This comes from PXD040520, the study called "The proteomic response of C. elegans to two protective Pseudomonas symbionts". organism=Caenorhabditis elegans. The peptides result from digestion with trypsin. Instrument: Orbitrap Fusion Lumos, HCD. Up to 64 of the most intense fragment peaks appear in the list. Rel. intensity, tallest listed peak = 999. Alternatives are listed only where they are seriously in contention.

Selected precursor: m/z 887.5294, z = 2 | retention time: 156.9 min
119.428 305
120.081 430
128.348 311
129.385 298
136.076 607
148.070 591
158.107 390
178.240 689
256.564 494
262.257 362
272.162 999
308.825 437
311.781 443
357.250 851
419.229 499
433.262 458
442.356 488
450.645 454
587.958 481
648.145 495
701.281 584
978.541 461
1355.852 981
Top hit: TGLFPVTYVQVLVPLK [0.90]
Elemental formula: C87H140N18O21
Theoretical neutral mass: 1773.0440 Da
Error: +0.1 ppm
Matched intensity: 40%
Bond coverage: 4 of 15
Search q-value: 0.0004
Protein match: Endophilin-A homolog (unc-57, B1V8A0)
Species: Caenorhabditis elegans
Observed mass: 1773.044 Da
Order not shown by the fragments: T1-L3, P5-V9, Q10-V13, P14-K16
Fragment ions: 272.162 [b3], 1355.852 [y12], 357.250 [y3], 136.076 [imm. Y], 419.229 [b4], 978.541 [b9], 120.081 [imm. F]